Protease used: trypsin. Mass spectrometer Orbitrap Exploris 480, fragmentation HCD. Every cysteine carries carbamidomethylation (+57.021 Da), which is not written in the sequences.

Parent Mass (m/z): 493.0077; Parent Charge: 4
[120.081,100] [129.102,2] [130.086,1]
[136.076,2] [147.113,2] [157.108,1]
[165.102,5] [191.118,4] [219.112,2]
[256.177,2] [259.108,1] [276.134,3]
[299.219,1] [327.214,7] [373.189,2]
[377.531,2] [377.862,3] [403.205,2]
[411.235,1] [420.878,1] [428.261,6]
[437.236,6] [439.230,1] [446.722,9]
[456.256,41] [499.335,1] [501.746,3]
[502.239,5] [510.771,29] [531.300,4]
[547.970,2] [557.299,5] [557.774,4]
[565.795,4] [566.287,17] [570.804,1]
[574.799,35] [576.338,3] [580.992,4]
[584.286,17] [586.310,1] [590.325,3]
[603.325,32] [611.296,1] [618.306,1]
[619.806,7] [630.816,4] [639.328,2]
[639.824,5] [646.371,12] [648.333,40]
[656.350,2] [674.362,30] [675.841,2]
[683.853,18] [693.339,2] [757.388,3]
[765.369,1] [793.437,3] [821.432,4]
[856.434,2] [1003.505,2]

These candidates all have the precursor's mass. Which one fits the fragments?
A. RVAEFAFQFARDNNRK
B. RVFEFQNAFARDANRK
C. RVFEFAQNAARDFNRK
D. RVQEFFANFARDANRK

RVAEFAFQFARDNNRK, labeled A.

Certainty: high
Interpreted peaks: 147.11 (y1+); 531.30 (y4+); 437.24 (y7++); 510.77 (y8++); 574.80 (y9++); 648.33 (y10++); 683.85 (y11++); 757.39 (y12++); 256.18 (b2+); 327.21 (b3+); 456.26 (b4+); 603.33 (b5+); 674.36 (b6+); 821.43 (b7+); 129.10 (y1-H2O+); 130.09 (y1-NH3+); 856.43 (y7-NH3+); 1003.51 (y8-NH3+); 565.80 (y9-H2O++); 566.29 (y9-NH3++); 639.33 (y10-H2O++); 639.82 (y10-NH3++); 120.08 (b2-NH3++); 439.23 (b4-NH3+); 656.35 (b6-H2O+); 299.22 (a3+); 428.26 (a4+); 646.37 (a6+); 793.44 (a7+); 191.12 (internal FA-CO); 219.11 (internal FA); 276.13 (internal FQ)